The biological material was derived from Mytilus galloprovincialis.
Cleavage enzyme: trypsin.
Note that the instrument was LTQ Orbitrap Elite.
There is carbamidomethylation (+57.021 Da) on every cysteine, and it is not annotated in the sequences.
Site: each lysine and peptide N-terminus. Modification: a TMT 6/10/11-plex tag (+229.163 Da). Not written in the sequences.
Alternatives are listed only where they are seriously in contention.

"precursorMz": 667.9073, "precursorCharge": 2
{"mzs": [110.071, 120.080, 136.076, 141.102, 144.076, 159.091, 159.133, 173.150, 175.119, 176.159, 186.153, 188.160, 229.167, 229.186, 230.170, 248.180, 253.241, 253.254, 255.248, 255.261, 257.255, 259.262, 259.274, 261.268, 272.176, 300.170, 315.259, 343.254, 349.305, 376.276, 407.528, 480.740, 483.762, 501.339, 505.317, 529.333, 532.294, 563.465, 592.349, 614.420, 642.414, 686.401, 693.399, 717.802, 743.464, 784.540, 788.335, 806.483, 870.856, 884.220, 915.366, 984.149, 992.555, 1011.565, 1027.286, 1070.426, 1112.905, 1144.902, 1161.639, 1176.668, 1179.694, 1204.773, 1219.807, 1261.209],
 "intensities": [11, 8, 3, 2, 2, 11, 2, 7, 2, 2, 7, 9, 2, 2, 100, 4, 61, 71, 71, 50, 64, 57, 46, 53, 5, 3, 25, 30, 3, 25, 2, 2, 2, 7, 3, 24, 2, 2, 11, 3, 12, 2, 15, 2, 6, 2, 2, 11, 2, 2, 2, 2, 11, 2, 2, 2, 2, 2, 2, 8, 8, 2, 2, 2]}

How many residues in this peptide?
Its length is 7 residues.

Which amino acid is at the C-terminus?
Lysine (K).

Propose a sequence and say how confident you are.
LWLTSEK (confident)

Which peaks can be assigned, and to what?
159.09: Imm-W, 230.17: intact tag, 315.26: a1, 343.25: b1, 376.28: y1, 501.34: a2, 505.32: y2, 529.33: b2, 592.35: y3, 614.42: a3, 642.41: b3, 693.40: y4, 743.46: b4, 806.48: y5, 992.56: y6

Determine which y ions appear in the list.
y1, y2, y3, y4, y5 and y6.